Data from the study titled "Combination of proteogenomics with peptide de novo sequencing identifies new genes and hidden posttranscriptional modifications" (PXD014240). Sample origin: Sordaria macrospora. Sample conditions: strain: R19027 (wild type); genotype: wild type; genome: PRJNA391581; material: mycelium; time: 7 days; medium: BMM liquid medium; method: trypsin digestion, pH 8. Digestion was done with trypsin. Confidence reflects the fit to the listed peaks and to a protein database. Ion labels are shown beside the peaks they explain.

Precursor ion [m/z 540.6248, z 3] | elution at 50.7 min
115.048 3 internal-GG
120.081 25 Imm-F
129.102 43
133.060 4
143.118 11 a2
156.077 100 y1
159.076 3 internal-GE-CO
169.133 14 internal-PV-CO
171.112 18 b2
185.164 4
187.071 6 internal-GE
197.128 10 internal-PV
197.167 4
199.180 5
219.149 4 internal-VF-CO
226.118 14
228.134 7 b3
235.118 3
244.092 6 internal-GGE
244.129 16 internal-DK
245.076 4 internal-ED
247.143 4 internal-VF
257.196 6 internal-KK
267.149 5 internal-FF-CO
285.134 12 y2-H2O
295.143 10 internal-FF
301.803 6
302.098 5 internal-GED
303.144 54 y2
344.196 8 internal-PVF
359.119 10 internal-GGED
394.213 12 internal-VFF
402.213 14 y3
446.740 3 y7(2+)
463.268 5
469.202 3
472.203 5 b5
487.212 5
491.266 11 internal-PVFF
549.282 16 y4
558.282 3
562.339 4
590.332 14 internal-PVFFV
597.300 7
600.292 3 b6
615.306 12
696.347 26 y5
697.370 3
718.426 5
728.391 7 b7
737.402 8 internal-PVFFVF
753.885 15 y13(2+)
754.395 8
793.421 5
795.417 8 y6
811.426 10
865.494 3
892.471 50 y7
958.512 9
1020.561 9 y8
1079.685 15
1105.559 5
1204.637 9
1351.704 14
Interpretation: LGGEDKKPVFFVFH (99%)
Mods: none
Molecular formula: C79H114N18O19
Theoretical neutral mass: 1618.8508 Da
Mass error: +1.1 ppm
Intensity explained: 72%
From protein: Fructose-bisphosphate aldolase (SMACR_08213, A0A8S8ZDL3)
Protein positions: 255-268
Protein's organism: Sordaria macrospora
Peptide ends: one end was not made by the enzyme